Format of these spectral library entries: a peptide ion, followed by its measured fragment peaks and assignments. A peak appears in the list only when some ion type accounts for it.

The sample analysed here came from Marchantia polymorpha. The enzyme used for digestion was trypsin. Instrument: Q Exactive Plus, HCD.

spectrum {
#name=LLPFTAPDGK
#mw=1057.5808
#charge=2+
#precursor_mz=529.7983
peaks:
120.081:2990 <immonium F>,129.102:3054 <y(1)-18>,130.086:1349 <y(1)-17>,147.112:3181 <y(1)>,199.180:9135 <a(2)>,204.134:4826 <y(2)>,217.133:5649 <internal PF-28>,227.175:3369 <b(2)>,245.128:2981 <internal PF>,346.174:1310 <internal PFT>,
407.706:2407 <y(8)-18^2>,416.213:5253 <y(4)>,416.713:9999 <y(8)^2>,487.250:2118 <y(5)>,588.297:6157 <y(6)>,735.363:4099 <y(7)>
}
Conf.: confident, 99%

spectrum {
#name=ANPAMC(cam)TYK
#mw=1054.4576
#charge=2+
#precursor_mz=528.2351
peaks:
129.102:1515 <y(1)-18>,130.086:839 <y(1)-17>,136.075:9999 <immonium Y>,141.102:743 <internal PA-28>,147.112:1507 <y(1)>,158.092:414 <a(2)>,169.060:1284 <b(2)-17>,169.097:984 <internal PA>,186.087:1399 <b(2)>,435.695:4257 <y(7)^2>,
571.254:723 <y(4)>,702.292:1526 <y(5)>,773.324:1451 <y(6)>,870.382:2391 <y(7)>
}
Conf.: confident, 99%

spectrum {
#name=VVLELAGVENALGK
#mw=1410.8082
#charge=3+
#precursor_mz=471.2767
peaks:
102.055:2262 <immonium E>,129.102:5488 <y(1)-18>,147.112:1177 <y(1)>,157.097:1378 <internal GV>,171.149:5952 <a(2)>,185.164:881 <internal VL-28>,186.123:809 <y(2)-18>,199.144:4057 <b(2)>,201.123:4240 <internal VE-28>,204.134:6147 <y(2)>,
213.160:1334 <internal VL>,215.139:2258 <internal LE-28>,229.118:1451 <internal VE>,243.133:5458 <internal LE>,244.092:861 <internal EN>,297.118:1503 <internal ENA-18>,312.228:1357 <b(3)>,315.129:2390 <internal ENA>,317.218:3508 <y(3)>,341.217:746 <internal LAGV>,
342.202:2241 <internal VLE>,356.218:2069 <internal LEL>,388.253:2069 <y(4)>,441.270:3232 <b(4)>,455.286:1636 <internal VLEL>,502.297:4663 <y(5)>,554.354:1544 <b(5)>,613.329:2124 <y(6)-18>,614.317:839 <y(6)-17>,631.340:9999 <y(6)>,
682.407:1193 <b(7)>,730.410:1178 <y(7)>,787.428:5234 <y(8)>,858.465:2052 <y(9)>
}
Conf.: confident, 99%

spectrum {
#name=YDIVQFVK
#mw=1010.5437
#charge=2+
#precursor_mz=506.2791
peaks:
101.071:330 <immonium Q>,120.080:1099 <immonium F>,129.102:944 <y(1)-18>,130.086:737 <y(1)-17>,136.075:9999 <immonium Y>,147.112:1294 <y(1)>,228.134:869 <internal VQ>,246.180:537 <y(2)>,251.102:2265 <a(2)>,276.134:415 <internal QF>,
279.096:2663 <b(2)>,328.185:355 <internal DIV>,341.217:714 <internal IVQ>,375.201:1786 <internal VQF>,392.177:356 <b(3)>,393.248:1413 <y(3)>,456.241:377 <internal DIVQ>,488.284:582 <internal IVQF>,503.292:507 <y(4)-18>,521.307:1413 <y(4)>,
620.375:2710 <y(5)>,733.457:2832 <y(6)>,848.484:2776 <y(7)>
}
Conf.: confident, 99%